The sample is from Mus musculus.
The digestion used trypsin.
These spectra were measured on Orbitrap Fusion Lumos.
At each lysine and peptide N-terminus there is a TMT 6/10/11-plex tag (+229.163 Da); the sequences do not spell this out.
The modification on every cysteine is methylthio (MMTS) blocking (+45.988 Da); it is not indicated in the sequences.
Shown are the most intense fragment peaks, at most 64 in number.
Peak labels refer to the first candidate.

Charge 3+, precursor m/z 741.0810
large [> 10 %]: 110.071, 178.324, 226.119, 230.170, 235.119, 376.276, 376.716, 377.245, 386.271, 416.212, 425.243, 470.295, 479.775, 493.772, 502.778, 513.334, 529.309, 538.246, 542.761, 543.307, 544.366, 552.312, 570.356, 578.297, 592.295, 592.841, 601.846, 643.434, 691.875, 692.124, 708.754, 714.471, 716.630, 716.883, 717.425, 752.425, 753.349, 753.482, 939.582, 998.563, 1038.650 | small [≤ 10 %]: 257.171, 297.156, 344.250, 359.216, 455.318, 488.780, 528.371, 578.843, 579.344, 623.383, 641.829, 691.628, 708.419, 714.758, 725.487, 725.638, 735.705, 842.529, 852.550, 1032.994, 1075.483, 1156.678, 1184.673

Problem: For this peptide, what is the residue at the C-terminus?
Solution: It is alanine (A).

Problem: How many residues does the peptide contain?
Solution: The peptide is 16 residues long.

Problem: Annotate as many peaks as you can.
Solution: 110.071 [imm. H], 226.119 [PQ internal], 230.170 [tag ion], 235.119 [PH internal], 297.156 [PQA internal], 376.716 [b5-H3PO4^2], 386.271 [b1], 425.243 [b6-H3PO4^2], 455.318 [KP internal], 470.295 [y7^2], 493.772 [b7-H3PO4^2], 528.371 [AVK internal], 542.761 [b7^2], 543.307 [b8-H3PO4^2], 544.366 [y3], 592.295 [b8^2], 592.841 [b9-H3PO4^2], 623.383 [b4-H3PO4], 641.829 [b9^2], 643.434 [y4], 708.419 [precursor-H3PO4^3], 714.471 [y5], 752.425 [b5-H3PO4], 753.482 [PQAVK internal], 842.529 [y6], 939.582 [y7], 1038.650 [y8], 1184.673 [b9-H3PO4]

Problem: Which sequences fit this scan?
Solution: RPAS[Phospho]EPHVVPQAVKPA (secure, 99%)

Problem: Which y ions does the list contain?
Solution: y3, y4, y5, y6, y7 and y8.

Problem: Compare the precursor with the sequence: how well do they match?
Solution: Calculation gives m/z 741.0801, hence an error of +1.2 ppm.

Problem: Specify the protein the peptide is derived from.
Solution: Titin (Ttn, A2ASS6), residues 753 to 768.

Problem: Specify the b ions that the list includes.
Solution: b1, b7, b8 and b9.